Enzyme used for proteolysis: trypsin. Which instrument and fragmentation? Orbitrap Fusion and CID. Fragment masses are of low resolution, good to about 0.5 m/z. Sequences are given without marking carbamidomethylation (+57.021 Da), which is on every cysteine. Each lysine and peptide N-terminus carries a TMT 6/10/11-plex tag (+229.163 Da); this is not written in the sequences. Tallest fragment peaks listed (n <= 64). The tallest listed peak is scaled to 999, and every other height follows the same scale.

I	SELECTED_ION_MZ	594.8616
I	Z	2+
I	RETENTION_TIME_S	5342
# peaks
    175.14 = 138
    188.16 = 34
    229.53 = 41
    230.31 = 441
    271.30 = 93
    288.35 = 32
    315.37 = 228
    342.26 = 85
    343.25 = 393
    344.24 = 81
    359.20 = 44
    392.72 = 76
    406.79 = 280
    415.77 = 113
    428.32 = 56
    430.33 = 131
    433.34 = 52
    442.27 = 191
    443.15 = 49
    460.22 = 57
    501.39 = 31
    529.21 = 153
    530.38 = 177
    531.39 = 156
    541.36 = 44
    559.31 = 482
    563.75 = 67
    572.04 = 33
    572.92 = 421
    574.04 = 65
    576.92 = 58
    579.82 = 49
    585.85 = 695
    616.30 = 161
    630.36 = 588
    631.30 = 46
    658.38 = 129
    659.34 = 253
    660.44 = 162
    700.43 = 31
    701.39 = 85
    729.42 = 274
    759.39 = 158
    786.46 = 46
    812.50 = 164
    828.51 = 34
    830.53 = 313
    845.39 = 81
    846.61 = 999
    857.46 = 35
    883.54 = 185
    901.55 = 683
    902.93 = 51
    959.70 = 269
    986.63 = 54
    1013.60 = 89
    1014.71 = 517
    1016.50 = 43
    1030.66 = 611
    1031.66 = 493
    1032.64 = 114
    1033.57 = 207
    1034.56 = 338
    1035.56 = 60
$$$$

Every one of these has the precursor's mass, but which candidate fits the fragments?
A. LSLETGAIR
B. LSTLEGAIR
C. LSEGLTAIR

Best fit: C
For the b and y ions, the match counts are 11 for A, 13 for B and 18 for C.

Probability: 0.99
Identified fragments: [(175.14, "y1"), (288.35, "y2"), (359.20, "y3"), (460.22, "y4"), (630.36, "y6"), (759.39, "y7"), (846.61, "y8"), (343.25, "b1"), (430.33, "b2"), (559.31, "b3"), (616.30, "b4"), (729.42, "b5"), (830.53, "b6"), (901.55, "b7"), (1014.71, "b8"), (342.26, "y3-NH3"), (442.27, "y4-H2O"), (828.51, "y8-H2O"), (541.36, "b3-H2O"), (812.50, "b6-H2O"), (883.54, "b7-H2O"), (315.37, "a1"), (701.39, "a5"), (986.63, "a8"), (585.85, "precursor-H2O²⁺"), (443.15, "y4-H2O M+1"), (631.30, "y6 M+1")]